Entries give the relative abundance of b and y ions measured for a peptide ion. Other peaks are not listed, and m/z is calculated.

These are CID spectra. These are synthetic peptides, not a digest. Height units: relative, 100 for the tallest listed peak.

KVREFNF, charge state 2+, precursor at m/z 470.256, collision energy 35
166.086	52	y(1)
228.171	6	b(2)
280.129	21	y(2)
330.695	21	b(5)^2
356.674	21	y(5)^2
384.272	21	b(3)
387.716	100	b(6)^2
427.198	15	y(3)
513.314	30	b(4)
660.383	58	b(5)
712.341	67	y(5)
774.426	48	b(6)
811.410	100	y(6)

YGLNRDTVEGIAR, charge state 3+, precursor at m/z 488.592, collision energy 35
175.119	6	y(1)
221.092	8	b(2)
246.156	10	y(2)
273.156	3	y(5)^2
302.664	1	b(5)^2
322.690	6	y(6)^2
334.176	2	b(3)
359.240	7	y(3)
360.177	7	b(6)^2
373.214	1	y(7)^2
410.701	7	b(7)^2
416.262	65	y(4)
448.219	2	b(4)
460.235	27	b(8)^2
508.778	4	y(9)^2
524.757	22	b(9)^2
545.304	100	y(5)
553.267	8	b(10)^2
565.799	19	y(10)^2
604.320	5	b(5)
609.809	3	b(11)^2
622.341	48	y(11)^2
644.373	10	y(6)
645.328	4	b(12)^2
650.852	51	y(12)^2
719.347	4	b(6)
745.420	3	y(7)
820.395	10	b(7)
919.463	11	b(8)

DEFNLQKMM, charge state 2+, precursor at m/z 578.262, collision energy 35
245.077	19	b(2)
281.099	33	y(2)
392.145	10	b(3)
409.194	53	y(3)
438.217	51	b(7)^2
456.228	15	y(7)^2
503.737	38	b(8)^2
506.188	12	b(4)
520.749	8	y(8)^2
537.252	37	y(4)
619.272	33	b(5)
650.336	15	y(5)
747.331	47	b(6)
764.379	19	y(6)
875.426	58	b(7)
911.448	21	y(7)
1006.466	100	b(8)

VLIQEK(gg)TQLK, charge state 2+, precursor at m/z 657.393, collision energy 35
213.160	11	b(2)
260.197	5	y(2)
326.244	6	b(3)
388.255	6	y(3)
454.302	4	b(4)
489.303	24	y(4)
494.775	9	y(7)^2
527.798	1	b(8)^2
551.317	100	y(8)^2
583.345	7	b(5)
584.340	2	b(9)^2
607.859	16	y(9)^2
731.441	26	y(5)
825.483	13	b(6)
860.484	43	y(6)
926.531	5	b(7)
988.542	42	y(7)
1054.589	6	b(8)
1101.626	20	y(8)
1167.673	13	b(9)

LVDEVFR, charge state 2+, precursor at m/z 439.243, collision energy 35
175.119	1	y(1)
213.160	27	b(2)
322.187	6	y(2)
328.187	5	b(3)
382.701	1	y(6)^2
421.256	8	y(3)
457.229	3	b(4)
550.298	6	y(4)
556.298	3	b(5)
665.325	100	y(5)
764.394	3	y(6)

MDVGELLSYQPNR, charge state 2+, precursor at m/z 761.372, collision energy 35
247.075	3	b(2)
289.162	1	y(2)
346.143	4	b(3)
386.215	100	y(3)
403.165	2	b(4)
439.230	2	y(7)^2
514.273	82	y(4)
532.207	15	b(5)
588.804	2	y(10)^2
638.338	22	y(11)^2
645.291	39	b(6)
677.337	62	y(5)
695.852	3	y(12)^2
764.369	3	y(6)
845.407	28	b(8)
877.453	92	y(7)
990.537	66	y(8)
1008.471	33	b(9)
1119.579	17	y(9)
1136.529	73	b(10)
1176.601	19	y(10)
1275.669	2	y(11)
1347.625	4	b(12)

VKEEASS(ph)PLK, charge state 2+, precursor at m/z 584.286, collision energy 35
228.171	75	b(2)
260.197	6	y(2)
322.666	4	b(6)^2
357.250	100	y(3)
406.184	4	y(7)^2
454.692	4	b(8)^2
470.705	5	y(8)^2
486.256	100	b(4)
524.248	5	y(4)
534.752	56	y(9)^2
557.293	48	b(5)
611.280	40	y(5)
682.317	19	y(6)
811.323	21	b(7)
908.376	1	b(8)
940.402	84	y(8)
1021.460	19	b(9)
1068.497	1	y(9)

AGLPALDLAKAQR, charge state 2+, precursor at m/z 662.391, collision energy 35
303.178	1	y(2)
374.215	6	y(3)
410.240	2	b(5)
457.775	4	y(8)^2
493.293	2	y(9)^2
502.310	6	y(4)
523.324	2	b(6)
541.819	100	y(10)^2
573.347	7	y(5)
598.362	7	y(11)^2
638.351	2	b(7)
686.431	9	y(6)
751.435	1	b(8)
801.458	14	y(7)
822.472	2	b(9)
914.542	7	y(8)
985.579	4	y(9)
1082.632	11	y(10)
1149.663	1	b(12)

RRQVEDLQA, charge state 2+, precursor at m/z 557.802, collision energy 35
331.198	2	y(3)
335.193	8	b(5)^2
392.707	100	b(6)^2
441.268	2	b(3)
449.249	4	b(7)^2
513.278	14	b(8)^2
540.336	6	b(4)
784.406	4	b(6)

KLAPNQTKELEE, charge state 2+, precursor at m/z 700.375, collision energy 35
242.186	4	b(2)
277.103	5	y(2)
313.223	29	b(3)
326.692	3	b(6)^2
374.690	1	y(6)^2
390.187	3	y(3)
410.276	3	b(4)
441.264	8	b(8)^2
505.785	8	b(9)^2
519.230	5	y(4)
524.319	5	b(5)
544.267	22	y(9)^2
562.327	29	b(10)^2
579.786	17	y(10)^2
626.848	100	b(11)^2
636.328	18	y(11)^2
647.325	12	y(5)
652.378	24	b(6)
748.372	9	y(6)
753.425	16	b(7)
876.431	3	y(7)
881.520	24	b(8)
990.474	4	y(8)
1010.563	16	b(9)
1087.527	86	y(9)
1123.647	35	b(10)
1158.564	35	y(10)
1271.648	13	y(11)